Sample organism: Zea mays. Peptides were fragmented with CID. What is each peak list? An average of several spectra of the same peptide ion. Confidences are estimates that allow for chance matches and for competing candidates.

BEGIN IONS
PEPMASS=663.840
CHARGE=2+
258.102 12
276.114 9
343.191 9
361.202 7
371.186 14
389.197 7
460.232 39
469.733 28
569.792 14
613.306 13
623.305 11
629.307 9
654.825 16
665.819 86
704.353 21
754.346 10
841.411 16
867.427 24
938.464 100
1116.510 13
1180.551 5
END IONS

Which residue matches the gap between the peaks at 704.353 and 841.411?
gap=137.058; residue=histidine (H); residue mass=137.059

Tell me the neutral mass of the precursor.
Evaluating 2 × (m/z − 1.00728) gives 1325.665 Da.

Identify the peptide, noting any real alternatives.
TSSLPHMLPSEK (99%)

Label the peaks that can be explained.
y(4) = 460.232, y(6) = 704.353, y(7) = 841.411, y(8) = 938.464, y(8)++ = 469.733, y(10)++ = 569.792, y(11)++ = 613.306, b(3) = 276.114, b(4) = 389.197, b(6) = 623.305, b(7) = 754.346, b(8) = 867.427, b(11) = 1180.551, b(3)-H2O = 258.102, b(4)-H2O = 371.186, a(4) = 361.202, precursor-H2O++ = 654.825

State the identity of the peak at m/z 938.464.
The signal at m/z 938.464 corresponds to y(8), namely the last 8 residues (PHMLPSEK), charge 1+.

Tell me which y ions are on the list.
y4, y6, y7, y8, y10 and y11.